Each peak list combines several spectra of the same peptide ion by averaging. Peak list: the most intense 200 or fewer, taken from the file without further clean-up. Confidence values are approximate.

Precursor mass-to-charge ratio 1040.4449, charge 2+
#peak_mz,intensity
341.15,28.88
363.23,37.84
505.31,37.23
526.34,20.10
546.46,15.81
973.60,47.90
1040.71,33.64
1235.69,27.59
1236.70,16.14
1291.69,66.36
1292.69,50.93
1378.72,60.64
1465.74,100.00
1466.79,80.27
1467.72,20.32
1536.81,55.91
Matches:
- DQDGGAASSGGGFFSSFAAGMR (highly likely)
PTMs: none
Explained intensity: 84%
Bond coverage: 7 of 21
Stretches of unproven order: D1-A6, G10-F13, F14-F17, G20-R22
Peak annotations: 363.23 -> y_3; 505.31 -> y_5; 973.60 -> y_9; 1291.69 -> y_13; 1378.72 -> y_14; 1465.74 -> y_15; 1536.81 -> y_16; 341.15 -> b_3-H2O; 526.34 -> b_6-H2O; 1292.69 -> y_13 13C; 1466.79 -> y_15 13C

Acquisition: Source organism: Zea mays. Fragmentation method: HCD. Expect fragment mass errors of up to 0.5 m/z.